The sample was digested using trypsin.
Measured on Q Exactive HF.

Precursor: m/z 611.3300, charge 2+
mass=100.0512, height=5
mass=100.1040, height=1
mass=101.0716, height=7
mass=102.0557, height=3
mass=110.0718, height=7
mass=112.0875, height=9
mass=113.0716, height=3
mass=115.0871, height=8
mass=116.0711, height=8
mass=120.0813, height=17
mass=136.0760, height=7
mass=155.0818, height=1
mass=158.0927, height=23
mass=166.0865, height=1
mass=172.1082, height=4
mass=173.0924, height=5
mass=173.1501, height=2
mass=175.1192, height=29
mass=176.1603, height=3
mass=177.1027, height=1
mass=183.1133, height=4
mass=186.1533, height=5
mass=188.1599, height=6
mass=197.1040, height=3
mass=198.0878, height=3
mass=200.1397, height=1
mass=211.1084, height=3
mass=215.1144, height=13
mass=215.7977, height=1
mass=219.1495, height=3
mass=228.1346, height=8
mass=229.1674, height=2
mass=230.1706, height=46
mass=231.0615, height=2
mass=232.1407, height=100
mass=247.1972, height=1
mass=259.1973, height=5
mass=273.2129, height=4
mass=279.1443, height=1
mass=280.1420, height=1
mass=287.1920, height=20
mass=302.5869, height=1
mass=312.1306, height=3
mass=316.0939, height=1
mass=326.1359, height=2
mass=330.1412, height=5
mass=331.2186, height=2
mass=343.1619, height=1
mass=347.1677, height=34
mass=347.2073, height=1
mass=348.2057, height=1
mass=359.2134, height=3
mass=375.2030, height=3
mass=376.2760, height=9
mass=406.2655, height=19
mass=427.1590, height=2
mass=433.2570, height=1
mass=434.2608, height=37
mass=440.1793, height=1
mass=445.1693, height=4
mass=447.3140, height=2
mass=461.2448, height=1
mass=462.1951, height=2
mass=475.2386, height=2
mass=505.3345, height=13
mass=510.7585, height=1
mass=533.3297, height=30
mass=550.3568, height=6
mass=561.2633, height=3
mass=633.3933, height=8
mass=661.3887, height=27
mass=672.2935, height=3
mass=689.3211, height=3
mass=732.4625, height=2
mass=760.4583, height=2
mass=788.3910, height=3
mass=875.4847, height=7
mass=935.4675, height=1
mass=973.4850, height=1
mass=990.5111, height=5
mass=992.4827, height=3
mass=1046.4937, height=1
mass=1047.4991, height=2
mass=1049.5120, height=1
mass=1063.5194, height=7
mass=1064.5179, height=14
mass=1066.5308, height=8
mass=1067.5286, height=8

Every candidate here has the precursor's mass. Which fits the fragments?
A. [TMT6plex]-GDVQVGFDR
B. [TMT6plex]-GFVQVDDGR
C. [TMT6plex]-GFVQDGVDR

B fits best.

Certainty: 99%
Fragment annotation: 175.1192 -> y1; 232.1407 -> y2; 347.1677 -> y3; 462.1951 -> y4; 561.2633 -> y5; 689.3211 -> y6; 788.3910 -> y7; 935.4675 -> y8; 287.1920 -> b1; 434.2608 -> b2; 533.3297 -> b3; 661.3887 -> b4; 760.4583 -> b5; 875.4847 -> b6; 990.5111 -> b7; 158.0927 -> y1-17; 215.1144 -> y2-17; 330.1412 -> y3-17; 445.1693 -> y4-17; 672.2935 -> y6-17; 973.4850 -> b7-17; 259.1973 -> a1; 406.2655 -> a2; 505.3345 -> a3; 633.3933 -> a4; 732.4625 -> a5; 200.1397 -> int. VQ-28; 228.1346 -> int. VQ; 231.0615 -> int. DD; 343.1619 -> int. QVD; 375.2030 -> int. FVQ; 101.0716 -> imm. Q; 112.0875 -> imm. R-17; 120.0813 -> imm. F; 230.1706 -> tag ion